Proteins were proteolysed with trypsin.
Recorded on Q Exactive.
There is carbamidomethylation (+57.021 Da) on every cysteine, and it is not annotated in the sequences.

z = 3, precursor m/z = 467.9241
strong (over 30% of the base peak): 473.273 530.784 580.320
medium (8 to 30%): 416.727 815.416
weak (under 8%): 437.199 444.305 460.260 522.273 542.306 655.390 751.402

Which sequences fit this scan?
  EIVDLCLDRIR: 0.99

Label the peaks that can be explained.
444.31 -> y3, 416.73 -> y6^2, 473.27 -> y7^2, 530.78 -> y8^2, 580.32 -> y9^2, 542.31 -> y4-NH3, 655.39 -> y5-NH3, 815.42 -> y6-NH3, 522.27 -> y8-NH3^2

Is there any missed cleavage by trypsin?
No cut occurred after R9, so the count is 1.